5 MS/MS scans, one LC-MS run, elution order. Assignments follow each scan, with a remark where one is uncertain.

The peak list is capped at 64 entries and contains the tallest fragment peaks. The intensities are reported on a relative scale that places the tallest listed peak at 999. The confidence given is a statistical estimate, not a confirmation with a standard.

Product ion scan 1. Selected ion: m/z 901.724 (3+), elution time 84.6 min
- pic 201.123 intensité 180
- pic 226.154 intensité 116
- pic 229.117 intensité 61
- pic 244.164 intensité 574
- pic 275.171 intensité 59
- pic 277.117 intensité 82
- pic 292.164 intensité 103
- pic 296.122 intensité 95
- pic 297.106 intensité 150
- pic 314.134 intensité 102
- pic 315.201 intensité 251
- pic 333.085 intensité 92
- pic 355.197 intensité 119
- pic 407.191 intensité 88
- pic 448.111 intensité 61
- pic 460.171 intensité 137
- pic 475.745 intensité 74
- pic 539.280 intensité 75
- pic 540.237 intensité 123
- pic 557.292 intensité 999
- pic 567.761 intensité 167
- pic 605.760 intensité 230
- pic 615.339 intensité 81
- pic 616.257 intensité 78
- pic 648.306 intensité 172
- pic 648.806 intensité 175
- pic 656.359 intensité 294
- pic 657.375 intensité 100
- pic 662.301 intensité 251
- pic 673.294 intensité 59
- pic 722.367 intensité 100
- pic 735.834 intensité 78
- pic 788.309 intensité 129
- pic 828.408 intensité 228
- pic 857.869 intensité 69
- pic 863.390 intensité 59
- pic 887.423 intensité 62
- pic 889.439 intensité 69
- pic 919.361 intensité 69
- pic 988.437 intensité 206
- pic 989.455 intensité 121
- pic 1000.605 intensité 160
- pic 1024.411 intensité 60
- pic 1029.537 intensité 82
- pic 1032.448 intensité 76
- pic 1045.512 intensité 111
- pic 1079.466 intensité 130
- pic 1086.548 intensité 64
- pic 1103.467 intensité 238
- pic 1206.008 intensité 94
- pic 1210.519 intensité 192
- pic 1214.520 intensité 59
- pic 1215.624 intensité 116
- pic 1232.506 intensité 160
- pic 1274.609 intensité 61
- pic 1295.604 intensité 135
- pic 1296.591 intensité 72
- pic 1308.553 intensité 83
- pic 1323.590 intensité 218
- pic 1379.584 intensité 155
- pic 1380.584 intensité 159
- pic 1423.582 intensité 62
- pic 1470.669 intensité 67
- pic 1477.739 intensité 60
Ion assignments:
mz,ion
244.164,y2 +PK
557.292,y5 +PSE
656.359,y6 +V
828.408,y8 +GD
988.437,y9 +C[+57.0215]
1103.467,y10 +D
1232.506,y11 +E
1379.584,y12 +F
1206.008,y21²⁺
292.164,b2 +YK
407.191,b3 +D
1079.466,b9
540.237,b9²⁺
1210.519,b10 +M
605.760,b10²⁺
1323.590,b11 +I
662.301,b11²⁺
1470.669,b12 +F
735.834,b12²⁺
857.869,b14²⁺ +ED
226.154,y2-H2O
355.197,y3-H2O
539.280,y5-H2O
1295.604,a11
277.117,FE internal
296.122,PSE-H2O internal
314.134,PSE internal
333.085,DC[+57.0215]G internal
448.111,DC[+57.0215]GD internal
1380.584,y12 iso1
Rank 1: YKDSAQRDDMIFEDC[+57.0215]GDVPSEPK at M+1
Certainty: 0.90
Runners-up: none found
Molecular formula: C113H172N30O43S2
Protein match: Sodium/potassium-transporting ATPase subunit beta-1 (ATP1B1, P05026)
Protein positions: 112-134

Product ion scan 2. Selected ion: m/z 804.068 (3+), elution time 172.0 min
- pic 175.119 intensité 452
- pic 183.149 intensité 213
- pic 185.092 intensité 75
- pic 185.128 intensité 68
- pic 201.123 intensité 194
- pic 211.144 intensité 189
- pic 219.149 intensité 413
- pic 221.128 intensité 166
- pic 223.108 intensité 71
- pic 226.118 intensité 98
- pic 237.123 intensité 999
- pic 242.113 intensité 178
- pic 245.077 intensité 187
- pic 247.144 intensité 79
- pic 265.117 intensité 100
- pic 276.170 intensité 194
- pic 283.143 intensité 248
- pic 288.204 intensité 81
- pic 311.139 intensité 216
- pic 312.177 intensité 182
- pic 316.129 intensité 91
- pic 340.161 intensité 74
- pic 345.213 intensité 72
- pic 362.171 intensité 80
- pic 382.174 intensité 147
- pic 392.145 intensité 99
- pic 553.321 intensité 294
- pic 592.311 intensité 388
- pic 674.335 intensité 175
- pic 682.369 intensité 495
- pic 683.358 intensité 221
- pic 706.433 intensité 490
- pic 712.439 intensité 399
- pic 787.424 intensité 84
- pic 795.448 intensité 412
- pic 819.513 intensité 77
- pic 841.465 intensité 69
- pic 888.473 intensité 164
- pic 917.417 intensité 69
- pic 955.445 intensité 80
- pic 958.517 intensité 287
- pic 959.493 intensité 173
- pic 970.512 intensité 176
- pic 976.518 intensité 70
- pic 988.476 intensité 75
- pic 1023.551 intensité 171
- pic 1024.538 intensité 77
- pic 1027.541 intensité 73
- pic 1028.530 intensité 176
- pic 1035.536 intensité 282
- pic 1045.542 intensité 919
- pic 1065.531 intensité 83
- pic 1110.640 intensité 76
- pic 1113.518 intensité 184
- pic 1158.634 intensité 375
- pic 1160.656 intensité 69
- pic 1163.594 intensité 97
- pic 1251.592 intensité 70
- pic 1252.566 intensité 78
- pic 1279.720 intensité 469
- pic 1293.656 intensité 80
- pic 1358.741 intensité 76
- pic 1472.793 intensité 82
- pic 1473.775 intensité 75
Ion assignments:
mz,ion
175.119,y1 +R
312.177,y2 +H
553.321,y4 +QI
682.369,y5 +E
795.448,y6 +L
958.517,y7 +Y
1045.542,y8 +S
1158.634,y9 +I
1358.741,y11 +SL
1472.793,y12 +N
265.117,b2 +TY
1027.541,y8-H2O
1028.530,y8-NH3
237.123,a2
Rank 1: TYWEDNKNSLISYLEQIHR at M+1
Certainty: 0.75
Runners-up: TYWEDNKN[+0.9840]SLISYLEQIHR (confidence 0.10); anything else (confidence 0.15)
Protein match: Carboxypeptidase E (CPE, P16870)
Protein positions: 356-374

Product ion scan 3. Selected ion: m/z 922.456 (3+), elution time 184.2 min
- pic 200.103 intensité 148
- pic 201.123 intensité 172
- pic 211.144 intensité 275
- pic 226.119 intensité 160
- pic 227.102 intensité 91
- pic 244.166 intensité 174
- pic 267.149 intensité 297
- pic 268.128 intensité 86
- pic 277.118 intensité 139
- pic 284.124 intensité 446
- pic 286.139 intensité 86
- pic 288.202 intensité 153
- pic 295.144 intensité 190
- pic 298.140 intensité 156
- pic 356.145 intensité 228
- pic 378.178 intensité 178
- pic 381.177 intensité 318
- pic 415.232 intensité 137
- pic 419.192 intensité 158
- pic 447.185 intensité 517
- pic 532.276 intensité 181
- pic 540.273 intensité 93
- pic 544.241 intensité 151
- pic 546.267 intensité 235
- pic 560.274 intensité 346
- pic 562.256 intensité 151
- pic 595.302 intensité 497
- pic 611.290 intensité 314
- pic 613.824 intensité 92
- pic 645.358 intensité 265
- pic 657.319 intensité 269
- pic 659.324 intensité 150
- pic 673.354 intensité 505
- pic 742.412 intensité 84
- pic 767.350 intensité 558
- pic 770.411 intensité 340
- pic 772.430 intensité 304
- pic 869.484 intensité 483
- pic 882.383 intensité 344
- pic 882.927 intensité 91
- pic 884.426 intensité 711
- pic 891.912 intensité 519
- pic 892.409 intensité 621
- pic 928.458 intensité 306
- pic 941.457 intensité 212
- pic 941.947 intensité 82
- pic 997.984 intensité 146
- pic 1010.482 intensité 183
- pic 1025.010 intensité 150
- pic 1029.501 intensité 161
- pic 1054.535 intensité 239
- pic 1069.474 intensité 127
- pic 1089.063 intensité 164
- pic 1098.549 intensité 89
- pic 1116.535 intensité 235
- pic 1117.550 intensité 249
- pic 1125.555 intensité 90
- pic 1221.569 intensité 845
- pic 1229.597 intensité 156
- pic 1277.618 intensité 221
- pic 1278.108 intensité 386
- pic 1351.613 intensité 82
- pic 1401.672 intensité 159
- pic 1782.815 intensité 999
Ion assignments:
mz,ion
288.202,y2 +IR
595.302,y4 +FC[+57.0215]
767.350,y6 +GD
882.383,y7 +D
1010.482,y8 +K
1221.569,y10 +PN
611.290,y10²⁺
1782.815,y15
891.912,y15²⁺
941.457,y16²⁺ +V
997.984,y17²⁺ +L
1054.535,y18²⁺ +I
1277.618,y22²⁺
211.144,b2 +LP
657.319,b6
770.411,b7 +I
742.412,a7
268.128,PST-H2O internal
284.124,PGE internal
286.139,PST internal
381.177,PPGE internal
447.185,PGEY internal
544.241,PPGEY internal
560.274,PGEYI internal
673.354,PGEYIL internal
892.409,y15²⁺ iso1
1278.108,y22²⁺ iso1
Rank 1: LPPGEYILVPSTFEPNKDGDFC[+57.0215]IR at M+1
Certainty: 0.90
Runners-up: none found
Molecular formula: C126H190N30O38S
Protein match: Calpain-2 catalytic subunit (CAPN2, P17655)
Protein positions: 477-500

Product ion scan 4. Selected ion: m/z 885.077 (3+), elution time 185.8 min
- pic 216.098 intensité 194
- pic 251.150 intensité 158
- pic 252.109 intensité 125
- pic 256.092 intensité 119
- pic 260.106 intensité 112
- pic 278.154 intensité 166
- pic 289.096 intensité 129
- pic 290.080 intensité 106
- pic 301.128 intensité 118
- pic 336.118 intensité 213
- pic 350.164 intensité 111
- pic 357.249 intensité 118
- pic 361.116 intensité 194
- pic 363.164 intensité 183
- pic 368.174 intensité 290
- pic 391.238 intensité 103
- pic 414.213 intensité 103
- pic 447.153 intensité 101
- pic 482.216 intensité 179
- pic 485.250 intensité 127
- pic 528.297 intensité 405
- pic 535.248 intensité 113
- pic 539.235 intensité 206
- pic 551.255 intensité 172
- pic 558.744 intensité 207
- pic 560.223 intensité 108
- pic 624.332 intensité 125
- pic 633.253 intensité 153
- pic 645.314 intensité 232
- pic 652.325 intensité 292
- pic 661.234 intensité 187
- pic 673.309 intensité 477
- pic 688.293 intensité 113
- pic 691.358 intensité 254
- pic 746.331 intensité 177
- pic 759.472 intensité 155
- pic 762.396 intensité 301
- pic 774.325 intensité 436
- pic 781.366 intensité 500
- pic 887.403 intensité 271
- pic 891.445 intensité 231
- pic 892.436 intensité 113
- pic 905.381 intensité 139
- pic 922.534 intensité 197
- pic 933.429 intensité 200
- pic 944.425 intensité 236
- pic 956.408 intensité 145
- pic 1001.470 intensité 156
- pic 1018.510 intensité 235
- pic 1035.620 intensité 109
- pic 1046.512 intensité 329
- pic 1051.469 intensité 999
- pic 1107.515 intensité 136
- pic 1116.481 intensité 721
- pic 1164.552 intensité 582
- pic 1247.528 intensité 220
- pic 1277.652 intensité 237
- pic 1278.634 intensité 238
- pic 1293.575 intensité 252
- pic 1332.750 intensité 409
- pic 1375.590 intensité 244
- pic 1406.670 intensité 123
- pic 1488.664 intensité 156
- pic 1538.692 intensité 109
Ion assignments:
mz,ion
278.154,y2 +MK
391.238,y3 +L
528.297,y4 +H
691.358,y5 +Y
762.396,y6 +A
891.445,y7 +E
1051.469,y8 +C[+57.0215]
1164.552,y9 +I
1277.652,y10 +L
368.174,b3 +MVH
482.216,b4 +N
539.235,b5 +G
652.325,b6 +I
781.366,b7 +E
944.425,b8 +Y
1116.481,b10 +GD
558.744,b10²⁺
1247.528,b11 +M
1375.590,b12 +Q
688.293,b12²⁺
1488.664,b13 +L
350.164,b3-H2O
624.332,a6
251.150,HL internal
252.109,HN internal
260.106,MQ internal
290.080,C[+57.0215]E internal
301.128,YH internal
336.118,YGD internal
361.116,C[+57.0215]EA internal
414.213,YHL internal
485.250,AYHL internal
Rank 1: MVHNGIEYGDMQLIC[+57.0215]EAYHLMK at M+1
Certainty: 0.90
Runners-up: none found
Molecular formula: C115H178N30O34S4
Protein match: 6-phosphogluconate dehydrogenase, decarboxylating (PGD, P52209)
Protein positions: 185-206

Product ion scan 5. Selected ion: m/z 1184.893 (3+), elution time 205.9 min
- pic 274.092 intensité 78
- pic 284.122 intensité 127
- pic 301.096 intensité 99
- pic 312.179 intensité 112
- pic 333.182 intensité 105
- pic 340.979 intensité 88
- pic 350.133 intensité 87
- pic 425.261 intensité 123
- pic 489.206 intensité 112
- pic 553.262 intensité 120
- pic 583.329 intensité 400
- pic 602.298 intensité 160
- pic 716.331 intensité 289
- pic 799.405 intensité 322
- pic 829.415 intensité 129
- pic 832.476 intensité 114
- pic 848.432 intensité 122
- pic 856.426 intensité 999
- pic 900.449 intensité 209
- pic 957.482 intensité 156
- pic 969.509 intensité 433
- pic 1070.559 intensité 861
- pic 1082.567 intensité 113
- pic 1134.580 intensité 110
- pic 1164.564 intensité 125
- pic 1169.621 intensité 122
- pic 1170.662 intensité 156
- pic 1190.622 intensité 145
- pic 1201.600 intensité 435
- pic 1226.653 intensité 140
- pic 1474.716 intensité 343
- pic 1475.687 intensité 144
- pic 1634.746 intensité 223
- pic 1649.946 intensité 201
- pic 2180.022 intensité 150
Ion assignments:
mz,ion
312.179,y2 +HR
425.261,y3 +L
583.329,y5 +SA
799.405,y7 +TD
856.426,y8 +G
969.509,y9 +I
1201.600,y11 +MT
1474.716,y14 +GTD
1634.746,y15 +C[+57.0215]
1475.687,y28²⁺
489.206,b4
602.298,b5 +L
716.331,b6 +N
829.415,b7 +I
900.449,b8 +A
957.482,b9 +G
1070.559,b10 +L
1169.621,b11 +V
1226.653,b12 +G
Rank 1: TYSHLNIAGLVGSIDNDFC[+57.0215]GTDMTIGTDSALHR at M+1
Certainty: 0.90
Runners-up: none found
Molecular formula: C150H235N43O53S2
Protein match: ATP-dependent 6-phosphofructokinase, liver type (PFKL, P17858)
Protein positions: 152-184

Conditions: organism=Homo sapiens. Recorded for this sample: material: colon mucosa biopsy; clinical group: rheumatoid arthritis, gastrointestinal healthy; method: label-free LC-MS/MS, Q Exactive Plus, positive DDA. The digestion used trypsin. The technique used to fragment the peptides was HCD.